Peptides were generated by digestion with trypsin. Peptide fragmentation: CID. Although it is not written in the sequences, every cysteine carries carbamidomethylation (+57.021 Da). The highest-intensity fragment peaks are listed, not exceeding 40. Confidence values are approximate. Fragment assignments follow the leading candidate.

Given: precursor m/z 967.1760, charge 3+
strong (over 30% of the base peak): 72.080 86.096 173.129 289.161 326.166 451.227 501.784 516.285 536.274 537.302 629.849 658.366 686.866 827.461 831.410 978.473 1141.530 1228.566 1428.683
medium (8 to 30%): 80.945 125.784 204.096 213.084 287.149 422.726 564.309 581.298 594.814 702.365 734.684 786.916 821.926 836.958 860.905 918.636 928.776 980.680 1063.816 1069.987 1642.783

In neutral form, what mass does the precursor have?
Take the m/z, subtract 1.00728, multiply what remains by 3, and you get 2898.506 Da.

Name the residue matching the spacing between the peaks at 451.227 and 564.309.
The spacing comes out at 113.082. That corresponds to leucine or isoleucine (L/I), residue mass 113.084.

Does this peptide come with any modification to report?
No, nothing to report.

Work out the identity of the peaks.
Imm-V = 72.080; Imm-L/I = 86.096; int(PD) = 213.084; y2 = 289.161; b4 = 451.227; b9++ = 501.784; y4 = 516.285; b10++ = 537.302; b5 = 564.309; b12++ = 629.849; b14++ = 686.866; y5 = 702.365; b16++ = 786.916; b17-H2O++ = 827.461; y6 = 831.410; y7 = 978.473; y8 = 1141.530; y9 = 1228.566; y11 = 1428.683

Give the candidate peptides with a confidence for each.
- DVHVLPDILANAGGVTVSYFEWVQNR	0.90

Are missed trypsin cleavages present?
None.

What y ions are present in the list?
y2, y4, y5, y6, y7, y8, y9 and y11.